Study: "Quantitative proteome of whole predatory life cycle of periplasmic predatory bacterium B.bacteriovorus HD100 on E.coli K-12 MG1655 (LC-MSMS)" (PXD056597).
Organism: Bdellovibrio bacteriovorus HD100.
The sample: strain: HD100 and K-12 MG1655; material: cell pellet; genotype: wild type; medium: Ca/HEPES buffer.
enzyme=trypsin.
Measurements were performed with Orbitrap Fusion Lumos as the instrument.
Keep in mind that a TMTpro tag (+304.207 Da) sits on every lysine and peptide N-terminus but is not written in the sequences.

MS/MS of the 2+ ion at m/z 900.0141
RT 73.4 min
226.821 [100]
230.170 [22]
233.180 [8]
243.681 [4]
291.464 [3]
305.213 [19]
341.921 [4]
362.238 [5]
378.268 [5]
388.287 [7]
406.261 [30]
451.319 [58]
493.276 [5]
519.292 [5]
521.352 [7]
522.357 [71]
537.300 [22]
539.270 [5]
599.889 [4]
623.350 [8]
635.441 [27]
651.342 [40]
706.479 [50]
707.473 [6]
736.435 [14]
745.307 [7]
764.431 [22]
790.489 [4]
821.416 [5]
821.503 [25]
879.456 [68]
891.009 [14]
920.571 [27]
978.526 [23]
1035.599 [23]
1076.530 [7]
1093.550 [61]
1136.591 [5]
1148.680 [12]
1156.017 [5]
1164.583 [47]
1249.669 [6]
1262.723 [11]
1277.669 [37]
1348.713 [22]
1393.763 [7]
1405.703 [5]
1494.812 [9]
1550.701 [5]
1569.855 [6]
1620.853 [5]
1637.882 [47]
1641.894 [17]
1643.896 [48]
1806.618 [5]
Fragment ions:
451.319,y1
522.357,y2
635.441,y3
706.479,y4
821.503,y5
920.571,y6
1035.599,y7
1148.680,y8
1262.723,y9
1393.763,y10
406.261,b1
537.300,b2
651.342,b3
764.431,b4
879.456,b5
978.526,b6
1093.550,b7
1164.583,b8
1277.669,b9
1348.713,b10
519.292,b2-H2O
1076.530,b7-NH3
378.268,a1
623.350,a3
736.435,a4
1136.591,a8
1249.669,a9
891.009,parent-H2O++
305.213,intact tag
First choice: TMNIDVDAIAK [99%]
Modifications: only the fixed ones; Chemical formula: C66[13C]14H137N15[15N]4O24S; Mass error: -1.1 ppm; Intensity explained: 69%; Bond coverage: 10 of 10; Protein: Lipopolysaccharide biosynthesis protein (rffA, Q6MLY2); Protein's organism: Bdellovibrio bacteriovorus; Observed mass: 1798.014 Da; Order taken from the database: none